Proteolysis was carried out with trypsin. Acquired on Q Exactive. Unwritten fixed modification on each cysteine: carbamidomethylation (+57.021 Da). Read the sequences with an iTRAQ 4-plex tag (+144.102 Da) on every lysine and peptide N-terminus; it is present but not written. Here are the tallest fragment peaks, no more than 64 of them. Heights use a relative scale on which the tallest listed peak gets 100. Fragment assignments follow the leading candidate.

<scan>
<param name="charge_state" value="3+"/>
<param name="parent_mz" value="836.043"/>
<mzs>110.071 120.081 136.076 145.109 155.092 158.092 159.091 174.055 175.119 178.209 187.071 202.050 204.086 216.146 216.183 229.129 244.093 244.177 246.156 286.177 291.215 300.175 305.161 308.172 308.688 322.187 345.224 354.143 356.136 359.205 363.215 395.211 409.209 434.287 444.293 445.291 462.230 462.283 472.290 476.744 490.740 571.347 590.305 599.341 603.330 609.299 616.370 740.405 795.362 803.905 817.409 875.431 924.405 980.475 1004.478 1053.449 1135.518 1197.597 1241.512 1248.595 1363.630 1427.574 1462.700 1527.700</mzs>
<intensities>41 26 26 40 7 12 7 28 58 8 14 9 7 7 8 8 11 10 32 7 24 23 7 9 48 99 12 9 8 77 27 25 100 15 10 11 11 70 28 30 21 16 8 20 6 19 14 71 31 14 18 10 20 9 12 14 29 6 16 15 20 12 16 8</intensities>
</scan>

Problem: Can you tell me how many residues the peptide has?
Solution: 20 amino acid residues.

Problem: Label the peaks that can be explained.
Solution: 175.12 y1 +R; 246.16 y2 +A; 462.23 y4 +SE; 609.30 y5 +F; 795.36 y7 +GE; 924.41 y8 +E; 1053.45 y9 +E; 1241.51 y11 +GM; 1427.57 y13 +GE; 216.15 b1 +A; 363.22 b2 +F; 462.28 b3 +V; 599.34 b4 +H; 300.18 b4++; 817.41 b5 +W(diox); 409.21 b5++; 980.48 b6 +Y; 490.74 b6++; 158.09 y1-NH3; 229.13 y2-NH3; 434.29 a3; 571.35 a4; 187.07 GE internal; 244.09 GEG internal; 356.14 HW(diox) internal; 110.07 immonium H; 120.08 immonium F; 136.08 immonium Y; 159.09 immonium W; 145.11 tag ion

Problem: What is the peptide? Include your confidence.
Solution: AFVHW(diox)YVGEGMEEGEFSEAR (strong)

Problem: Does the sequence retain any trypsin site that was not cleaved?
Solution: Missed cleavages: none.

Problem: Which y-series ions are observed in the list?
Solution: y1, y2, y4, y5, y7, y8, y9, y11 and y13.

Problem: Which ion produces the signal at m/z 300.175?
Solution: The ion at m/z 300.175 is b4++, corresponding to the first 4 residues (AFVH), charge 2+.

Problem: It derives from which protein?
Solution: Tubulin alpha-1A chain (Tuba1a, P68369), residues 403 to 422; the same sequence is also encoded elsewhere (other genes: 6).